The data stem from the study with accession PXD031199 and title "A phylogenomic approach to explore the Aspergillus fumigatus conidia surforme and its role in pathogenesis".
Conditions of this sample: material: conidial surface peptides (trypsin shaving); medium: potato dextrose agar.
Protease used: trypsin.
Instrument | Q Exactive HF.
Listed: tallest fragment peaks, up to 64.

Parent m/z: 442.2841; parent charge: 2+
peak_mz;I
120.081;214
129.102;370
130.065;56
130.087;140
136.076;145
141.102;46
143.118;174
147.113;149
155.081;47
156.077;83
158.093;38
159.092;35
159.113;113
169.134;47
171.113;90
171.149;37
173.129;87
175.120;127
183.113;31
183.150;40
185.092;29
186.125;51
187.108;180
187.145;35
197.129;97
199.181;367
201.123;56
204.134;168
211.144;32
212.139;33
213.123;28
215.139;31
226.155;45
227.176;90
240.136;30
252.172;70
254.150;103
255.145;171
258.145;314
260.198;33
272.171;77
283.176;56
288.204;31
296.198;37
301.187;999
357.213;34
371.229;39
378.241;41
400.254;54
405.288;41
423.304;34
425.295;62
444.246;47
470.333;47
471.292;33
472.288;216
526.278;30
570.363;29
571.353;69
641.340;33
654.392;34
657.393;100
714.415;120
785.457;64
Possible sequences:
1. ILSVAVPGK | low
2. LLSVAVPGK | low
Leucine and isoleucine cannot be told apart here.
Fragment annotation (best match): 129.102 [y1-H2O] | 130.087 [y1-NH3] | 147.113 [y1] | 186.125 [y2-H2O] | 187.108 [y2-NH3] | 199.181 [a2] | 204.134 [y2] | 227.176 [b2] | 240.136 [int(SVA-H2O)] | 254.150 [int(VPG)] | 258.145 [int(SVA)] | 283.176 [y3-H2O] | 296.198 [b3-H2O] | 301.187 [y3] | 357.213 [int(SVAV)] | 371.229 [int(LSVA)] | 400.254 [y4] | 471.292 [y5] | 570.363 [y6] | 657.393 [y7]